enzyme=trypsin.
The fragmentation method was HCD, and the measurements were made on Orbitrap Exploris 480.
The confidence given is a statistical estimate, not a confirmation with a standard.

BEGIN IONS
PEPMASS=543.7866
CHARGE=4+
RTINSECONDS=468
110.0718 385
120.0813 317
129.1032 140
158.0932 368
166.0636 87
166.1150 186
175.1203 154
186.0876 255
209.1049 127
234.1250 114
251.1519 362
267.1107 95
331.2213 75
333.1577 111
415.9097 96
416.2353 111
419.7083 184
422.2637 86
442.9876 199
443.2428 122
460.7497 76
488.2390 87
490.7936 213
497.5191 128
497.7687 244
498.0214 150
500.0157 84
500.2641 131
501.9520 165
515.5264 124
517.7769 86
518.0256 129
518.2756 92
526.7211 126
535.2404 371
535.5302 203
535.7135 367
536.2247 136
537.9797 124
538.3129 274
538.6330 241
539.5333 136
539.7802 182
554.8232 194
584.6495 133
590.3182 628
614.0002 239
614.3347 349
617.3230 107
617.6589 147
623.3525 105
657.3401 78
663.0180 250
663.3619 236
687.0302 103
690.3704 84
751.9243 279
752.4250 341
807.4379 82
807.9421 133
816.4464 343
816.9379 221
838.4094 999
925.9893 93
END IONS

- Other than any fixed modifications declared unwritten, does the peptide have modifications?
  No, nothing to report.

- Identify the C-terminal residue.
  R, arginine.

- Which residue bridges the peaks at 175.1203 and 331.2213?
  The residue matching the gap of 156.1010 is arginine (R), residue mass 156.1011.

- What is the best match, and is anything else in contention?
  NAFAHESGIHQHGVLKDRR - 99%

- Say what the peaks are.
  110.0718 (imm(H)) | 120.0813 (imm(F)) | 158.0932 (a2) | 166.1150 (y2++) | 175.1203 (y1) | 186.0876 (b2) | 331.2213 (y2) | 333.1577 (b3) | 415.9097 (y10+++) | 422.2637 (y7++) | 460.7497 (y16++++) | 490.7936 (y8++) | 497.5191 (y17++++) | 497.7687 (y17++++ 13C) | 498.0214 (y17++++ 13C2) | 539.5333 (parent-NH3++++) | 539.7802 (parent-NH3++++ 13C) | 554.8232 (y9++) | 590.3182 (y15+++) | 614.0002 (y16+++) | 614.3347 (y16+++ 13C) | 623.3525 (y10++) | 663.0180 (y17+++) | 751.9243 (y13++) | 752.4250 (y13++ 13C) | 807.4379 (y14-H2O++) | 807.9421 (y14-NH3++) | 816.4464 (y14++)